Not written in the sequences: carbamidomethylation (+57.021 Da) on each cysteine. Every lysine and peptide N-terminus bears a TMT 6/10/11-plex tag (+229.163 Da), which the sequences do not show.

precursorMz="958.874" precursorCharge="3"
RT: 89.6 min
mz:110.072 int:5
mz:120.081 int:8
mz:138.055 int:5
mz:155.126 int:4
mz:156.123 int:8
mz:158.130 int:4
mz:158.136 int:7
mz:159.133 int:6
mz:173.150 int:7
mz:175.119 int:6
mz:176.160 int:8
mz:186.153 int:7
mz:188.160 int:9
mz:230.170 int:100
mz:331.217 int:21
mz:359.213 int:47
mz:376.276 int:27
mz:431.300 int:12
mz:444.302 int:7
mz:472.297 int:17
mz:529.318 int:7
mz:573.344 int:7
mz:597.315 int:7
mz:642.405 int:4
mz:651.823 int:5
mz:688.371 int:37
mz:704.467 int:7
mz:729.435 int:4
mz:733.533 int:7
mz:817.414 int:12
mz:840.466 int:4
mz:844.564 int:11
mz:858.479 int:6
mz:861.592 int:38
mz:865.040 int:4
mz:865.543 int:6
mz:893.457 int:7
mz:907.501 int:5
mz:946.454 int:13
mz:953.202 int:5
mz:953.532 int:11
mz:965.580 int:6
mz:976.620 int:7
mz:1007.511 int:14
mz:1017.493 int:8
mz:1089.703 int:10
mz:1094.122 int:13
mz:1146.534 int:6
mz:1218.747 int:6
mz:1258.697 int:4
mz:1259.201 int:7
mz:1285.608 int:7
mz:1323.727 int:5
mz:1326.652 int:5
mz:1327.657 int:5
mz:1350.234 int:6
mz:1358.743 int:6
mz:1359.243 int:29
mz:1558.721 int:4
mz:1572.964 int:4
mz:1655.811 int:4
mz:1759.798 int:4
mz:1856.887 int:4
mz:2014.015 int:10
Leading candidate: ELTDEEAERLQLEIDQKK
Match confidence: near certain, 99%
Alternative assignments: nothing close
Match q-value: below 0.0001
Species: Homo sapiens
Observed mass: 2873.600 Da
Matched peaks:
y(1): 376.276
y(2): 733.533
y(3): 861.592
y(3)^2: 431.300
y(4): 976.620
y(5): 1089.703
y(6): 1218.747
y(9): 1572.964
y(10)^2: 865.040
y(14)^2: 1094.122
y(17)^2: 1258.697
b(1): 359.213
b(2): 472.297
b(3): 573.344
b(4): 688.371
b(5): 817.414
b(6): 946.454
b(7): 1017.493
b(8): 1146.534
b(9)^2: 651.823
b(13)^2: 893.457
b(15): 2014.015
b(15)^2: 1007.511
y(3)-NH3: 844.564
b(9)-NH3: 1285.608
a(1): 331.217
a(2): 444.302
precursor-NH3^3: 953.202
whole tag: 230.170
y(10)^2 13C: 865.543
precursor-NH3^3 13C: 953.532
y(17)^2 13C: 1259.201

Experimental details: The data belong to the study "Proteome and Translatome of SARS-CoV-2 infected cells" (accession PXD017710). Sample: Homo sapiens. Sample details: run type: fraction series; material: cells; fraction: 3. Enzyme used for proteolysis: trypsin. The measurements used Q Exactive HF as the mass spectrometer and HCD for fragmentation.